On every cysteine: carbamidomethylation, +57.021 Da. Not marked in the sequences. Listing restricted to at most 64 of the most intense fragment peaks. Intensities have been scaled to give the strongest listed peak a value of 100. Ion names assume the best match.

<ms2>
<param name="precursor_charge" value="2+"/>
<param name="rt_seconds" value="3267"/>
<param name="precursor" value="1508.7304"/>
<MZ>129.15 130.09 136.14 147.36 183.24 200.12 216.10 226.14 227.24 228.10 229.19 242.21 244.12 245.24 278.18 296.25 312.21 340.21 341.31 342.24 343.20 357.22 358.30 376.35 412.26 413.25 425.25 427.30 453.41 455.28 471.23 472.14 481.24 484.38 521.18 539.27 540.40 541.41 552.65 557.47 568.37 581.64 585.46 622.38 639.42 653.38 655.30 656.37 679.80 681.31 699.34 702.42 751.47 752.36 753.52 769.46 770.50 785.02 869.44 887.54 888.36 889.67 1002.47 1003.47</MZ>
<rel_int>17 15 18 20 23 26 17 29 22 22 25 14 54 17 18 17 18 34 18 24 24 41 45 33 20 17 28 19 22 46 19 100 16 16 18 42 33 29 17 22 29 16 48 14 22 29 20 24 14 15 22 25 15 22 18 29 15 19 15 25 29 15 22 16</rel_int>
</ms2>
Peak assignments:
y1: 147.36
y4: 376.35
y5: 539.27
y6: 702.42
y8: 887.54
y9: 1002.47
b2: 244.12
b3: 357.22
b4: 472.14
b5: 585.46
b7: 769.46
y1-H2O: 129.15
y2-H2O: 200.12
y4-H2O: 358.30
y8-H2O: 869.44
b2-H2O: 226.14
b3-NH3: 340.21
b4-NH3: 455.28
b5-NH3: 568.37
b6-NH3: 681.31
b7-H2O: 751.47
b7-NH3: 752.36
a2: 216.10
immonium Y: 136.14
b7 13C: 770.50
y9 13C: 1003.47
Rank 1: NELDLLAVQLYNTGGENGLDGQYYGTAK (confidence 90%)
Modifications: none; Mass error: +0.0 ppm; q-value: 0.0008; Neutral mass: 3015.446 Da; Order taken from the database: N1-E2, L6-A7, V8-L19, G21-Q22, G25-A27

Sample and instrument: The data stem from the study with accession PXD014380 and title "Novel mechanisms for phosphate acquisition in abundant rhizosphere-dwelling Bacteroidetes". This one is from Flavobacterium sp. 316. Digestion enzyme: trypsin. Run on Orbitrap Fusion ETD. Fragment m/z values are accurate only to about 0.5.